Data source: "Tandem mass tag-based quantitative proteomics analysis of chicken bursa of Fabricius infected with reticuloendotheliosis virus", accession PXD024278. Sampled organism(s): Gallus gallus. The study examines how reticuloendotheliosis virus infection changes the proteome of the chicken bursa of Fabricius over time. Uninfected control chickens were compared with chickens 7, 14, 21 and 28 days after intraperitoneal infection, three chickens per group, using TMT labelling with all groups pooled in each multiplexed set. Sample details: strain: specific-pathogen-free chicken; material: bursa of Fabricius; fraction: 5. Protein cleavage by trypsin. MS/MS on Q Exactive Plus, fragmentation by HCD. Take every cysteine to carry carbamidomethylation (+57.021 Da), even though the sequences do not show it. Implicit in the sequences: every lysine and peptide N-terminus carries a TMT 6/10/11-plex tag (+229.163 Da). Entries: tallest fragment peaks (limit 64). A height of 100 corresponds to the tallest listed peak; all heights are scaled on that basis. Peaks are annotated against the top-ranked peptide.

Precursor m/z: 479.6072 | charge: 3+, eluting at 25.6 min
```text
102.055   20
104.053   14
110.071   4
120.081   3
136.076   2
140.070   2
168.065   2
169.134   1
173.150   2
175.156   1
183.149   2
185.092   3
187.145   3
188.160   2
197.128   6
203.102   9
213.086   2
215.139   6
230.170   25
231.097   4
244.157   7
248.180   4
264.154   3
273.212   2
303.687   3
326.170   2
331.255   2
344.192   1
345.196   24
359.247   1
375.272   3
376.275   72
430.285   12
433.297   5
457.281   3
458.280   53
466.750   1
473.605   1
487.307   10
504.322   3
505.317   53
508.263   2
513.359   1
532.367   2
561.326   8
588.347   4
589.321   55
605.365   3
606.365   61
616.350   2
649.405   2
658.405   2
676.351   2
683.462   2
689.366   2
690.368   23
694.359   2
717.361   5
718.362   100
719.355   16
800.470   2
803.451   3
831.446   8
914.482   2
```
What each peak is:
| m/z | ion |
|---|---|
| 718.362 | b4 |
| 376.275 | y1 |
| 606.365 | y3 |
| 589.321 | b3 |
| 505.317 | y2 |
| 458.280 | b2 |
| 230.170 | tag ion |
| 345.196 | b1 |
| 690.368 | a4 |
| 102.055 | imm. E |
| 104.053 | imm. M |
| 430.285 | a2 |
| 487.307 | y2-H2O |
| 203.102 | TE-CO internal |
| 831.446 | b5 |
| 561.326 | a3 |
| 244.157 | y2-H2O^2 |
| 215.139 | IT internal |
| 197.128 | IT-H2O internal |
| 231.097 | TE internal |
| 803.451 | a5 |
| 187.145 | IT-CO internal |
| 303.687 | y3^2 |
| 914.482 | b6-H2O |
| 213.086 | TE-H2O internal |
| 359.247 | y1-NH3 |
| 473.605 | parent-H2O^3 |
Candidate: DLMEITEK (99%)
Modified residues: only the fixed ones
Elemental formula: C57[13C]8H111N11[15N]2O20S
Monoisotopic mass: 1435.7998 Da
Intensity explained: 85%
Backbone bonds with an ion: 7 of 7
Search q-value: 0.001
Order not shown by the fragments: none